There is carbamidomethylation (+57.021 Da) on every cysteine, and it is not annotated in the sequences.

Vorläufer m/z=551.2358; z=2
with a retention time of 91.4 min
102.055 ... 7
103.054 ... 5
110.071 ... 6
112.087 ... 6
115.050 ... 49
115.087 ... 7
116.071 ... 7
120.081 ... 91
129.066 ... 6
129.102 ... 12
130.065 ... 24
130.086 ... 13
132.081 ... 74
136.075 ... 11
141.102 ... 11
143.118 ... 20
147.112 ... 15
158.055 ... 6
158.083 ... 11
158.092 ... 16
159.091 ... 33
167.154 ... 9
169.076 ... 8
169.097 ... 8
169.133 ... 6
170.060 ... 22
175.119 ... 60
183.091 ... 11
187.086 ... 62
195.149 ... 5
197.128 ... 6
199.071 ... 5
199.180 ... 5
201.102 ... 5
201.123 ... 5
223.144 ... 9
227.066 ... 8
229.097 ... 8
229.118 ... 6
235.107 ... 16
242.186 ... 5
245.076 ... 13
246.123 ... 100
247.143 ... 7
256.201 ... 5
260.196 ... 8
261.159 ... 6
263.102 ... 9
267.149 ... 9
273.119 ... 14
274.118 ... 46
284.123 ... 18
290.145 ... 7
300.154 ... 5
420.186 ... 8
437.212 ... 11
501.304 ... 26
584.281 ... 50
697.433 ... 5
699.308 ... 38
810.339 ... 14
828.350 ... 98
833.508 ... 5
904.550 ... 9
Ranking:
1. SWEDFFDR (confidence 0.99)
PTMs: none
Chemical formula: C51H64N12O16
Monoisotopic mass: 1100.4563 Da
Mass error: +0.7 ppm
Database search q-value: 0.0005
Protein: Apoptosis regulator proteins, Bcl-2 family protein (Bma-ced-9.2, A0A0K0JJQ2)
Position in protein: 172-179
Organism: Brugia malayi
Peak annotations: 175.119 is y1+; 290.145 is y2+; 437.212 is y3+; 584.281 is y4+; 699.308 is y5+; 828.350 is y6+; 274.118 is b2+; 158.092 is y1-NH3+; 273.119 is y2-NH3+; 420.186 is y3-NH3+; 810.339 is y6-H2O+; 246.123 is a2+; 227.066 is int ED-H2O; 235.107 is int DF-CO; 245.076 is int ED; 263.102 is int DF; 102.055 is Imm-E; 112.087 is Imm-R-NH3; 120.081 is Imm-F; 159.091 is Imm-W

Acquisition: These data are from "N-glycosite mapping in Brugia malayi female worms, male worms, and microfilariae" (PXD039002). The sample was obtained from Brugia malayi. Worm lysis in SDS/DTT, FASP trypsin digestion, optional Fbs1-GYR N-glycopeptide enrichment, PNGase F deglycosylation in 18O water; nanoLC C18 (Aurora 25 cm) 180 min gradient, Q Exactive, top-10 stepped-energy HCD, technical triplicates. Sample details: material: microfilariae; time: microfilariae; treatment: PNGase F deglycosylation in 18O water; extract: total tryptic peptides (no enrichment). The protein sample was treated with trypsin for digestion. Instrument used: Q Exactive. Fragmentation used: HCD.